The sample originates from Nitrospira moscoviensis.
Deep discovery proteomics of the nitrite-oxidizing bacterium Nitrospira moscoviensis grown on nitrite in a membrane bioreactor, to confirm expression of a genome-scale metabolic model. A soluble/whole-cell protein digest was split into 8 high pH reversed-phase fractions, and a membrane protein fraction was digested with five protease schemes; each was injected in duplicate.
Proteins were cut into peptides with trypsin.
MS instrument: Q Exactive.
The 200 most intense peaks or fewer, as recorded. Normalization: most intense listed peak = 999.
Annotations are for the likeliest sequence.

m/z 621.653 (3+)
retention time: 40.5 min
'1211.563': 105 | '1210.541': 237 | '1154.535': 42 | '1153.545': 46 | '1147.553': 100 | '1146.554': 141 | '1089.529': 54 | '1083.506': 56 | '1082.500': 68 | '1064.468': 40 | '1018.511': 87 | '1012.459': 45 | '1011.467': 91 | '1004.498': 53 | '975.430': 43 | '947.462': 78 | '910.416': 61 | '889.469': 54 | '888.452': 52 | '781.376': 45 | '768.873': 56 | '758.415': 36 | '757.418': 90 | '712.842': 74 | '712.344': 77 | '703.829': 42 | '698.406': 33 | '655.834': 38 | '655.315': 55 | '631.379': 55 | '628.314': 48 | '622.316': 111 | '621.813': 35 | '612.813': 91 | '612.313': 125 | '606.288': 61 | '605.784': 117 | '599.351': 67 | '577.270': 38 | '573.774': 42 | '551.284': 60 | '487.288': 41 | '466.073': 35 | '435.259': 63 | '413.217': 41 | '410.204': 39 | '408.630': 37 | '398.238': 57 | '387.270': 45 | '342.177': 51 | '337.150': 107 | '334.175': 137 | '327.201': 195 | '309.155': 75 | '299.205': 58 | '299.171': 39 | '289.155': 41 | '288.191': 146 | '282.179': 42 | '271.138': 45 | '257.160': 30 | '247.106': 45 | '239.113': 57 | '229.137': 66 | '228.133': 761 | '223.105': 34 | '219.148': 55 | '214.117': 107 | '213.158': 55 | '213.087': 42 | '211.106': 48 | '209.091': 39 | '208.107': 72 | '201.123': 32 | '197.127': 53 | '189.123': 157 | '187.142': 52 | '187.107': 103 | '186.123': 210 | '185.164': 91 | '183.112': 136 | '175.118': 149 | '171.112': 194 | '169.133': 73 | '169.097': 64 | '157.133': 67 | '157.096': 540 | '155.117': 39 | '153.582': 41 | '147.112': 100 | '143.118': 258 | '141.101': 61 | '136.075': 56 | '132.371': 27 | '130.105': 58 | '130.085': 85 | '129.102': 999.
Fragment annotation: y1+ +K 147.112, y4+ +M[Oxidation]KE 551.284, y6+ +TE 781.376, y7+ +E 910.416, y8+ +T 1011.467, y9+ +A 1082.500, y10+ +A 1153.545, y10++ 577.270, y11+ +G 1210.541, y11++ 605.784, y12++ +V 655.315, y13++ +N 712.344, y14++ +I 768.873, b2+ +GV 157.096, b3+ +A 228.133, b4+ +V 327.201, y1-NH3+ 130.085, y4-CH4SO+ 487.288, y8-CH4SO+ 947.462, y11-CH4SO+ 1146.554, y13-NH3++ 703.829, a2+ 129.102, a4+ 299.205, int. VA-CO 143.118, int. VA 171.112, int. VI-CO 185.164, int. NV-CO 186.123, int. VI 213.158, int. NV 214.117, int. NVG 271.138, int. VGAA 299.171, int. NVGA 342.177, int. AVIN 398.238, a2+ isotope 130.105, b3+ isotope 229.137, y11++ isotope 606.288, y13++ isotope 712.842, y9+ isotope 1083.506, y11-CH4SO+ isotope 1147.553
Rank 1: GVAVINVGAATETEM[Oxidation]KEK
Confidence: 99%
Formula: C78H135N21O29S
Theoretical neutral mass: 1861.9455 Da
Explained intensity: 60%
Cleavages seen: 13 of 17
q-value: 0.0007
Protein's organism: Nitrospira moscoviensis
Observed mass: 1861.937 Da
Order not fixed by the main ion series: G1-V2, T13-E14, M15-E17